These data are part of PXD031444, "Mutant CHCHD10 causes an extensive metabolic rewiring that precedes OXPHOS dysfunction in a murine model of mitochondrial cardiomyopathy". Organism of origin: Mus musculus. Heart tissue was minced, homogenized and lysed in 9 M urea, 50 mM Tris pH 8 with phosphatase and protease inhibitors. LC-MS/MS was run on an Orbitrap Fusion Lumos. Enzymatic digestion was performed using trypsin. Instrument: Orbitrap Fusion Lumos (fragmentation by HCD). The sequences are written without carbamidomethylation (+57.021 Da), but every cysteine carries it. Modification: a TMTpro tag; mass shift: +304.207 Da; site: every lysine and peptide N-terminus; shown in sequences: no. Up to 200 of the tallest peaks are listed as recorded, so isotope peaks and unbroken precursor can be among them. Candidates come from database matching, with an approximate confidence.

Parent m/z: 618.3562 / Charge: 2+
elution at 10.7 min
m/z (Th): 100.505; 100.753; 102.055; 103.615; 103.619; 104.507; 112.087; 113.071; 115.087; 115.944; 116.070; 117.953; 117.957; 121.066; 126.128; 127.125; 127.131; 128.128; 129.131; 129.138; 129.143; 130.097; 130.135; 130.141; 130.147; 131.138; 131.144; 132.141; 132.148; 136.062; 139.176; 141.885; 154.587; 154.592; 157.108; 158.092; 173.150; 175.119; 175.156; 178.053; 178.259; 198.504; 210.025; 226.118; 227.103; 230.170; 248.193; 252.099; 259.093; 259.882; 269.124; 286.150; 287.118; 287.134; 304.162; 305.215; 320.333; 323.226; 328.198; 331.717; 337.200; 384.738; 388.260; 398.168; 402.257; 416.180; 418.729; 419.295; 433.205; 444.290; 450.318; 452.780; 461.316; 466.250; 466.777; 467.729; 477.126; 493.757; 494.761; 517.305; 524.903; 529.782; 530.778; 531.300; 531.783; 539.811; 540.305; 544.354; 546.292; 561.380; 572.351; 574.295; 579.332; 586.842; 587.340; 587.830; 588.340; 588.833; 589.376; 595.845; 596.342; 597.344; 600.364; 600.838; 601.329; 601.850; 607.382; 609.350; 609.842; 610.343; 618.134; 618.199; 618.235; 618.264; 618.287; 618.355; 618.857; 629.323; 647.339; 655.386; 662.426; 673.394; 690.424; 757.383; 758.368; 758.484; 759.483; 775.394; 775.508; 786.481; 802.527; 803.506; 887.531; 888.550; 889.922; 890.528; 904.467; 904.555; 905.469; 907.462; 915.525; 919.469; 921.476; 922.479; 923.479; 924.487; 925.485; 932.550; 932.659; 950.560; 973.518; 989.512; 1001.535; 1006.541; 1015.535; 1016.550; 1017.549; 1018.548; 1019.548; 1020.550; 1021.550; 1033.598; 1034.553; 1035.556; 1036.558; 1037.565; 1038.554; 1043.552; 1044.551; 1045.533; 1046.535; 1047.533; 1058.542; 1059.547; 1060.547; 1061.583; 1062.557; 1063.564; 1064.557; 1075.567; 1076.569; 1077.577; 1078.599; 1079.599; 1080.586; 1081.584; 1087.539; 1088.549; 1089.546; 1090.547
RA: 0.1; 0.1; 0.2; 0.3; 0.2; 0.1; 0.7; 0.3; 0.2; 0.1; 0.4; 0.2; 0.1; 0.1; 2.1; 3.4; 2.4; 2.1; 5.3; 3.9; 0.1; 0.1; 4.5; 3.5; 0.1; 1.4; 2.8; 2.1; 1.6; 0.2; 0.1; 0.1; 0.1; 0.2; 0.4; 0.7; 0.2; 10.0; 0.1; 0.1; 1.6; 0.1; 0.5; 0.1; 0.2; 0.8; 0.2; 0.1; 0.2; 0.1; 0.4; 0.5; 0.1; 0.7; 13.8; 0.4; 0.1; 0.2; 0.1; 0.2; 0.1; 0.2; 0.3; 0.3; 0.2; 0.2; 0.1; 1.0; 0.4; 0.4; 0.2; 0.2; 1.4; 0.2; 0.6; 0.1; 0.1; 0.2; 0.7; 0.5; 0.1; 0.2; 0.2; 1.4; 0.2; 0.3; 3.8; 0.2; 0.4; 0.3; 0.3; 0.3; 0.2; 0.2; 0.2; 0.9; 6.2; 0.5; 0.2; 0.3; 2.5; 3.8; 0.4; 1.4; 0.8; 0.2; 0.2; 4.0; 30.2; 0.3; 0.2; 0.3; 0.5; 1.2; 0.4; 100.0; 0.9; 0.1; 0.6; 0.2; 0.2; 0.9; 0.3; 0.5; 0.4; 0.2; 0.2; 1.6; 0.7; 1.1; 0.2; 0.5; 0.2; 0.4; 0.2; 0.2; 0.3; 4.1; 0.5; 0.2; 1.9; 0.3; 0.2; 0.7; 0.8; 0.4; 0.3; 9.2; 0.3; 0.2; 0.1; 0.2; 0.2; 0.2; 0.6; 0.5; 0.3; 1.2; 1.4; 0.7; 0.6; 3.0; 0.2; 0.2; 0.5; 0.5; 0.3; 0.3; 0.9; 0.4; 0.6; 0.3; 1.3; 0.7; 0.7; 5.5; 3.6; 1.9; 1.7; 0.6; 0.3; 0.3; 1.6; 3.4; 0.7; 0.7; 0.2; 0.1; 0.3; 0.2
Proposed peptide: RQTIEER (prob. 0.99)
Calculated monoisotopic mass: 1234.6954 Da; Share of listed intensity explained: 76%; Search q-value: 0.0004; Source protein: Eukaryotic translation initiation factor 3 subunit A (Eif3a, P23116); Residues: 572-578; Taxon: Mus musculus; Order not fixed by the main ion series: none
Matched peaks: y1+ 175.119, y2+ 304.162, y3+ 433.205, y4+ 546.292, y5+ 647.339, y6+ 775.394, b1+ 461.316, b2+ 589.376, b3+ 690.424, b4+ 803.506, b4++ 402.257, b5+ 932.550, b5++ 466.777, b6+ 1061.583, b6++ 531.300, y1-H2O+ 157.108, y1-NH3+ 158.092, y2-H2O+ 286.150, y2-NH3+ 287.134, y3-NH3+ 416.180, y5-H2O+ 629.323, y6-H2O+ 757.383, y6-NH3+ 758.368, b2-NH3+ 572.351, b3-NH3+ 673.394, b4-NH3+ 786.481, b5-NH3+ 915.525, a2+ 561.380, a3+ 662.426, a4+ 775.508, a5+ 904.555, a6+ 1033.598, prec-H2O++ 609.350, prec-NH3++ 609.842, prec++ 618.355, int EE 259.093, Imm-E 102.055, Imm-R-NH3 112.087, intact tag 305.215, reporter ion 126.128, reporter ion 127.125, reporter ion 127.131, reporter ion 128.128, reporter ion 129.131, reporter ion 129.138, reporter ion 129.143, reporter ion 130.135, reporter ion 130.141, reporter ion 130.147, reporter ion 131.138, reporter ion 131.144, reporter ion 132.141, reporter ion 132.148, prec-NH3++ M+1 610.343, prec++ M+1 618.857